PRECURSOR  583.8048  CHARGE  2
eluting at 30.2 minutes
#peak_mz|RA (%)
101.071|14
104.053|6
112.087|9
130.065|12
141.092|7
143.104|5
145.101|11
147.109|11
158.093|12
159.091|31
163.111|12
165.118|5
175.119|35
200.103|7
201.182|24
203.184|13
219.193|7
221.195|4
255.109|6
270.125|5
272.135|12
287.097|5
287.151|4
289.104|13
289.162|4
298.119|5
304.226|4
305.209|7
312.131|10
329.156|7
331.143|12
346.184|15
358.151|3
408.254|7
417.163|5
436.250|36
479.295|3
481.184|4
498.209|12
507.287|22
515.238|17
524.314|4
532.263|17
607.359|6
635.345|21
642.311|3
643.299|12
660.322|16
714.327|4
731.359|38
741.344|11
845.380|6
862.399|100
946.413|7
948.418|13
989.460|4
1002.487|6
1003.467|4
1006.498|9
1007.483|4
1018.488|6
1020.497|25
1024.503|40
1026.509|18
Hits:
1. [iTRAQ8plex]-MAQWGNR: 0.99
Modifications: an iTRAQ 8-plex tag on the N-terminus
Formula: C43[13C]7H79N16[15N]O13S
Matched intensity: 43%
Source protein: Glutathione S-transferase (GSTM3, A0A452E0A1)
Residues: 223-229
Measured neutral mass: 1165.595 Da
Marked peaks: 101.071 (Q immonium), 104.053 (M immonium), 112.087 (R-NH3 immonium), 158.093 (y1-NH3), 159.091 (W immonium), 175.119 (y1), 272.135 (y2-NH3), 289.162 (y2), 329.156 (y3-NH3), 346.184 (y3), 358.151 (int. WGN), 408.254 (a1), 436.250 (b1), 479.295 (a2), 507.287 (b2), 515.238 (y4-NH3), 532.263 (y4), 607.359 (a3), 635.345 (b3), 643.299 (y5-NH3), 660.322 (y5), 714.327 (y6-NH3), 731.359 (y6)

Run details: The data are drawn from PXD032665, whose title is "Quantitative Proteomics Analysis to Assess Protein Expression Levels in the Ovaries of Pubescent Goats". Sample from Capra hircus. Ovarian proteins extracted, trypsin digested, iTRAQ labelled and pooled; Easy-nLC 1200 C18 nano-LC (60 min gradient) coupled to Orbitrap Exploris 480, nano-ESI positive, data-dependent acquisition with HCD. Recorded for this sample: strain: Anhui white goat; material: ovary; itraq mix: prepubertal and pubertal ovaries. The digesting enzyme was trypsin.